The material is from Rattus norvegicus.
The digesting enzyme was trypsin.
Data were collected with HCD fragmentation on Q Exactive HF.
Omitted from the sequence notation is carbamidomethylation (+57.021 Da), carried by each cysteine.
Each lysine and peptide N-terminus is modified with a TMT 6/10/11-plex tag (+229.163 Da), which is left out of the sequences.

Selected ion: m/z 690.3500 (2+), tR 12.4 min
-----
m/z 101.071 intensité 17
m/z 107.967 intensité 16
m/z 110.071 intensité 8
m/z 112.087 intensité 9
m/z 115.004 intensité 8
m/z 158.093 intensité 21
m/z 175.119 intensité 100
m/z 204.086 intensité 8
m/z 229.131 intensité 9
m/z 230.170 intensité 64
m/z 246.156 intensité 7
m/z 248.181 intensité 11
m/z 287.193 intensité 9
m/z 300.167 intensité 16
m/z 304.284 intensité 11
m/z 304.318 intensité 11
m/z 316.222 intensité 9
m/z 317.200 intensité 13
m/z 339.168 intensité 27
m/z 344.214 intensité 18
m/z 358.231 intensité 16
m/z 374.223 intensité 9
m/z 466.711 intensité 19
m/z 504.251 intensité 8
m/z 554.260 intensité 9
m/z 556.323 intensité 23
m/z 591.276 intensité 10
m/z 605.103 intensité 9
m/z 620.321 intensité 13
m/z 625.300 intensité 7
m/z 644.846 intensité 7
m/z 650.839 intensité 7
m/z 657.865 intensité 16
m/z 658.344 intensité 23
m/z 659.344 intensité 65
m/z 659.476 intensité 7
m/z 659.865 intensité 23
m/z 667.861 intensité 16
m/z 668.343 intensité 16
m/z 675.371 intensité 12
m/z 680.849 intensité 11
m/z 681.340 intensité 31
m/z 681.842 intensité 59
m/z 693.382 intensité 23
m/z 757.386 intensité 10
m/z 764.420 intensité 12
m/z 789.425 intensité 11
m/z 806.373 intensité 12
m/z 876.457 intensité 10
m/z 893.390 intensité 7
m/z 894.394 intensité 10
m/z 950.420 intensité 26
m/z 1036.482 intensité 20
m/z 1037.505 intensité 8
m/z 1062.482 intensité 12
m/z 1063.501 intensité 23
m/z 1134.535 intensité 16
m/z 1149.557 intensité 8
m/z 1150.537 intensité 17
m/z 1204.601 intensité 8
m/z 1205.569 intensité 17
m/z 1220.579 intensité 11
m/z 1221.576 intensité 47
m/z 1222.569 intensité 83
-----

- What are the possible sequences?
  NCSNTSGLAAR - 99%

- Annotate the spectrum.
  112.087 immonium R-NH3, 158.093 y1-NH3, 175.119 y1, 229.131 y2-NH3, 230.170 intact tag, 246.156 y2, 300.167 y3-NH3, 316.222 a1, 344.214 b1, 504.251 b2, 556.323 y6-H2O, 591.276 b3, 658.344 y7-NH3, 675.371 y7, 681.340 p-H2O++, 681.842 p-NH3++, 789.425 y8, 806.373 b5, 876.457 y9, 893.390 b6, 950.420 b7, 1036.482 y10, 1063.501 b8, 1134.535 b9, 1205.569 b10